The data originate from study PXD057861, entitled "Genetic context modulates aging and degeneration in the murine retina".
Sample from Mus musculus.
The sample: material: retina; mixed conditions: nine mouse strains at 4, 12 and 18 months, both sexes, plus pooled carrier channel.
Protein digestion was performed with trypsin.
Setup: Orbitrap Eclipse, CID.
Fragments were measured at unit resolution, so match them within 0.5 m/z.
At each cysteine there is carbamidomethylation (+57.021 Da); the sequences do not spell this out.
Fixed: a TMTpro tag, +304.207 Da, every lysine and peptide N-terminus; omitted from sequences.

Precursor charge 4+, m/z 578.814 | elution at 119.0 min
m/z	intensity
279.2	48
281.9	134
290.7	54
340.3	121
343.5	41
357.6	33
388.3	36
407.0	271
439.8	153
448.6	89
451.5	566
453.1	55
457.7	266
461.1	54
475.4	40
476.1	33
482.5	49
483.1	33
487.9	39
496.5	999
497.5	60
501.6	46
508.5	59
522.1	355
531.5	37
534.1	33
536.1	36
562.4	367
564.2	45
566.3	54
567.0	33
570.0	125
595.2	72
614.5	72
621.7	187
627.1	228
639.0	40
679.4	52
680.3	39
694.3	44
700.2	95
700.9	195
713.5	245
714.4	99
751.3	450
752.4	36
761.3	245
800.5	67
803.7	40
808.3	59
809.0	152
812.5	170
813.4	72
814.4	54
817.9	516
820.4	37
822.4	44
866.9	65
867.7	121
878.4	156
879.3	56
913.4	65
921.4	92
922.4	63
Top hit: GFGFVTFESEDIVEK
Probability: 99%
PTMs: only the fixed ones
Protein: RNA-binding protein Musashi homolog 1 (Msi1, Q61474)
Measured neutral mass: 2311.227 Da
Stretches of unproven order: G1-G3, T6-F7, S9-D11, V13-E14
Ion assignments:
279.2	48	unassigned
281.9	134	unassigned
290.7	54	unassigned
340.3	121	y3^2
343.5	41	unassigned
357.6	33	unassigned
388.3	36	unassigned
407.0	271	b5^2
439.8	153	unassigned
448.6	89	unassigned
451.5	566	y1
453.1	55	unassigned
457.7	266	unassigned
461.1	54	unassigned
475.4	40	unassigned
476.1	33	unassigned
482.5	49	unassigned
483.1	33	unassigned
487.9	39	unassigned
496.5	999	unassigned
497.5	60	unassigned
501.6	46	unassigned
508.5	59	unassigned
522.1	355	b7-H2O^2
531.5	37	unassigned
534.1	33	unassigned
536.1	36	unassigned
562.4	367	y7^2
564.2	45	unassigned
566.3	54	b3
567.0	33	unassigned
570.0	125	unassigned
595.2	72	unassigned
614.5	72	unassigned
621.7	187	unassigned
627.1	228	y8^2
639.0	40	unassigned
679.4	52	y3
680.3	39	unassigned
694.3	44	unassigned
700.2	95	unassigned
700.9	195	unassigned
713.5	245	b4
714.4	99	b4+i
751.3	450	y10^2
752.4	36	unassigned
761.3	245	b11^2
800.5	67	y11^2
803.7	40	unassigned
808.3	59	unassigned
809.0	152	unassigned
812.5	170	b5
813.4	72	b5+i
814.4	54	unassigned
817.9	516	b12^2
820.4	37	unassigned
822.4	44	unassigned
866.9	65	unassigned
867.7	121	unassigned
878.4	156	unassigned
879.3	56	unassigned
913.4	65	unassigned
921.4	92	unassigned
922.4	63	unassigned